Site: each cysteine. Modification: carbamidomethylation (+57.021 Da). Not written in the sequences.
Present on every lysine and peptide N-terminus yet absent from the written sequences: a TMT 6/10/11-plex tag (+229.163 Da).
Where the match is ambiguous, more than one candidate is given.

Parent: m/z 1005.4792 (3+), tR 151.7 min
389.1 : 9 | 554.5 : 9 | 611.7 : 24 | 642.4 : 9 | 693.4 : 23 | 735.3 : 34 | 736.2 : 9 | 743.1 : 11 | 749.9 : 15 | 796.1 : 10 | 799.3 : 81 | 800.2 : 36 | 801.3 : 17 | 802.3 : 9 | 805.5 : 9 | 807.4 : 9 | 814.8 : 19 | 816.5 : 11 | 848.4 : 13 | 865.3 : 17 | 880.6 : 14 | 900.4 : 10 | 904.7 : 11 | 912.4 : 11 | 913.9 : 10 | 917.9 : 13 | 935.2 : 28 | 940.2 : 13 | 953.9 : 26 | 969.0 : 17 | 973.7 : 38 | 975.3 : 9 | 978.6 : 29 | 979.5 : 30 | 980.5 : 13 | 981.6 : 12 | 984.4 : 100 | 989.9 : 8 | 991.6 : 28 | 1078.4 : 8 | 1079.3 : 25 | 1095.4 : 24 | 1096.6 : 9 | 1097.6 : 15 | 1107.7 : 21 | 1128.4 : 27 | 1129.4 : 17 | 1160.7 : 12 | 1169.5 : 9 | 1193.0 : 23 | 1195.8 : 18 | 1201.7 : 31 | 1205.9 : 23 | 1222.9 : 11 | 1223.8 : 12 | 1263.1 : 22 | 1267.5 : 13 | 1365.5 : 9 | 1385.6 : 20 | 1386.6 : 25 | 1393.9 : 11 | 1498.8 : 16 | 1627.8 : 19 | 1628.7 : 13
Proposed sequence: LLTCYVQDYLECVESLPHDM[Oxidation]QR
Reliability: fairly confident
Next best: n/a
Elemental formula: C127[13C]4H205N32[15N]O42S3
Monoisotopic mass: 3013.4187 Da
Matched intensity: 28%
Bond coverage: 9 of 21
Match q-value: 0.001
Marked peaks: 799.3: y6, 912.4: y7, 1128.4: y9, 880.6: b5, 979.5: b6, 1107.7: b7, 1385.6: b9, 1498.8: b10, 1627.8: b11, 805.5: b11-H2O^2, 749.9: y12-H2O^2 or b10^2, 800.2: y6 13C, 980.5: b6 13C, 1129.4: y9 13C, 1628.7: b11 13C

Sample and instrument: The sample was sourced from Homo sapiens. Sample details: fraction: 17. The proteins underwent trypsin digestion. Spectra were recorded on Orbitrap Fusion Lumos using CID fragmentation. Fragment masses are of low resolution, good to about 0.5 m/z.